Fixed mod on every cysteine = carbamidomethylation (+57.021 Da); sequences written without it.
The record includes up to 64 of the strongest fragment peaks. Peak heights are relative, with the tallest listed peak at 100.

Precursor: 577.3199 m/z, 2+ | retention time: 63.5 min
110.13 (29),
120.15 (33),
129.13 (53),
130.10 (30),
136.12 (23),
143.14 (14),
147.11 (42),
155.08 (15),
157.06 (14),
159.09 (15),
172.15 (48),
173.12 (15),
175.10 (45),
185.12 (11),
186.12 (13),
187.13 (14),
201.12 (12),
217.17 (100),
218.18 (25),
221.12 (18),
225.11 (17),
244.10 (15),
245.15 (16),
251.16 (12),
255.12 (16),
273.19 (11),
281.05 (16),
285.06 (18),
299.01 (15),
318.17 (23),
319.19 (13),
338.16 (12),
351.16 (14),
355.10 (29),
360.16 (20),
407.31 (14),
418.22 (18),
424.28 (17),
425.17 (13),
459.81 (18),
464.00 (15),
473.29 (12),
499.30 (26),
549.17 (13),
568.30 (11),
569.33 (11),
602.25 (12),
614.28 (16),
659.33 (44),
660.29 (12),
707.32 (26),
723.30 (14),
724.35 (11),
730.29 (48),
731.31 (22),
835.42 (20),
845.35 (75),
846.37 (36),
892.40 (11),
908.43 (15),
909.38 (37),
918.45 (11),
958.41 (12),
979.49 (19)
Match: PGIRPGEQTAK
Probability correct: 99%
Alternative assignments: none close
Modifications: none; Molecular formula: C49H84N16O16; Calculated mass: 1152.6251 Da; Mass error: +0.1 ppm; Cleavages seen: 6 of 10; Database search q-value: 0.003; Protein: Protein translocase subunit SecY (secY, P0AGA4); Location: 354-364; Termini: one end was not made by the enzyme; Order not shown by the fragments: P1-G2, I3-R4, P5-E7
Assignments:
110.13 (29) "unassigned",
120.15 (33) "unassigned",
129.13 (53) "y1-H2O",
130.10 (30) "unassigned",
136.12 (23) "unassigned",
143.14 (14) "unassigned",
147.11 (42) "y1",
155.08 (15) "b2",
157.06 (14) "unassigned",
159.09 (15) "unassigned",
172.15 (48) "unassigned",
173.12 (15) "unassigned",
175.10 (45) "unassigned",
185.12 (11) "unassigned",
186.12 (13) "unassigned",
187.13 (14) "unassigned",
201.12 (12) "y2-NH3",
217.17 (100) "unassigned",
218.18 (25) "y2",
221.12 (18) "unassigned",
225.11 (17) "unassigned",
244.10 (15) "unassigned",
245.15 (16) "unassigned",
251.16 (12) "unassigned",
255.12 (16) "unassigned",
273.19 (11) "unassigned",
281.05 (16) "unassigned",
285.06 (18) "unassigned",
299.01 (15) "unassigned",
318.17 (23) "unassigned",
319.19 (13) "y3",
338.16 (12) "unassigned",
351.16 (14) "unassigned",
355.10 (29) "unassigned",
360.16 (20) "unassigned",
407.31 (14) "b4-NH3",
418.22 (18) "unassigned",
424.28 (17) "b4",
425.17 (13) "unassigned",
459.81 (18) "unassigned",
464.00 (15) "unassigned",
473.29 (12) "unassigned",
499.30 (26) "unassigned",
549.17 (13) "unassigned",
568.30 (11) "parent-H2O++",
569.33 (11) "unassigned",
602.25 (12) "unassigned",
614.28 (16) "unassigned",
659.33 (44) "unassigned",
660.29 (12) "unassigned",
707.32 (26) "b7",
723.30 (14) "unassigned",
724.35 (11) "unassigned",
730.29 (48) "y7",
731.31 (22) "y7 isotope",
835.42 (20) "b8",
845.35 (75) "unassigned",
846.37 (36) "unassigned",
892.40 (11) "unassigned",
908.43 (15) "a9",
909.38 (37) "unassigned",
918.45 (11) "b9-H2O",
958.41 (12) "unassigned",
979.49 (19) "a10"

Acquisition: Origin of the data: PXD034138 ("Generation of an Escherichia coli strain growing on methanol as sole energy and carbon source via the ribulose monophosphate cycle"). The sample comes from Escherichia coli. Recorded for this sample: material: cells. The peptides result from digestion with trypsin. The instrument used was Orbitrap Fusion Lumos. Fragment tolerance: 0.5 m/z.